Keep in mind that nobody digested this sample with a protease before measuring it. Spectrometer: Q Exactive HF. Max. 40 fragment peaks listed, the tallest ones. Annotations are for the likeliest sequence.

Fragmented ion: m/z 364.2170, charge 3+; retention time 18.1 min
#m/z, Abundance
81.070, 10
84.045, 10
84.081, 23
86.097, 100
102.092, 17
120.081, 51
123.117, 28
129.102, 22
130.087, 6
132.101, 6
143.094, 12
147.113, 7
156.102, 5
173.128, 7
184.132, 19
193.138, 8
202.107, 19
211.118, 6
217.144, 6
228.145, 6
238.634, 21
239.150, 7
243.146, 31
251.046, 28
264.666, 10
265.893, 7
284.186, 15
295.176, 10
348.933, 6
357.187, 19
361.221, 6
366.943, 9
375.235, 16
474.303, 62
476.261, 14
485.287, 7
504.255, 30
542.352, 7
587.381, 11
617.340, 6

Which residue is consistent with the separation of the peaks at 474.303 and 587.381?
Gap: 113.078 | Match: leucine or isoleucine (L/I) | Residue mass: 113.084

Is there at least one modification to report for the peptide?
No.

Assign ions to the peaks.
{"Imm-E-18": 84.045, "Imm-L/I": 86.097, "Imm-F": 120.081, "y1": 132.101, "b2-17": 211.118, "b2": 228.145, "b3": 357.187, "y3": 375.235, "y4": 474.303, "a4": 476.261, "b4": 504.255, "y5": 587.381, "b5": 617.340}

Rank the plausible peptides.
AREFLVRSL (99%)

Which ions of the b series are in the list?
b2, b3, b4 and b5.